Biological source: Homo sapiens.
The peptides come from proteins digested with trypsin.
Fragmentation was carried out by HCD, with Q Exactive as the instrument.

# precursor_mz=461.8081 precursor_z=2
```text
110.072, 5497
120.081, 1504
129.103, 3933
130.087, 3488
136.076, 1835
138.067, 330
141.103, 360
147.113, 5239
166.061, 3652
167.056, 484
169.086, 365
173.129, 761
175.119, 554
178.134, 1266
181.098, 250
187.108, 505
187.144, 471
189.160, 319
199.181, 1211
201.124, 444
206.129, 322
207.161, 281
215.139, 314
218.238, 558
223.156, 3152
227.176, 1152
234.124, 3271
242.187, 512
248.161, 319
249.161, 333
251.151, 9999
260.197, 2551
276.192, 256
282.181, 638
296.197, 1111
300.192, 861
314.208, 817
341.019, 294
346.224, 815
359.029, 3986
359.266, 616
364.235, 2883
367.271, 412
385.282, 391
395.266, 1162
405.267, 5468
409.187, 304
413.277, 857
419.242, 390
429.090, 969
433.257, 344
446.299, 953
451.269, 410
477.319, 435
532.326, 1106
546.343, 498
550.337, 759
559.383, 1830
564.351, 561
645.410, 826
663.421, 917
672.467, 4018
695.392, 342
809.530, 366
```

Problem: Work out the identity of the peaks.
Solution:
ion	m/z
immonium H	110.072
y1-H2O	129.103
y1-NH3	130.087
y1	147.113
int LS-CO	173.129
int SV	187.108
int LL-CO	199.181
int LS	201.124
y4-NH3 2+	215.139
a2	223.156
int LL	227.176
y2-H2O	242.187
b2	251.151
y2	260.197
int LSV-H2O	282.181
int LLS-H2O	296.197
int LSV	300.192
int LLS	314.208
b3-H2O	346.224
y3	359.266
b3	364.235
y7 2+	405.267
int LLSV	413.277
y4	446.299
int HLLS	451.269
b4	477.319
b5-H2O	546.343
y5	559.383
b5	564.351
b6-H2O	645.410
b6	663.421
y6	672.467
y7	809.530

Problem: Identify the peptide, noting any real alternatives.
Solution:
1) LHLLSVLK: 0.99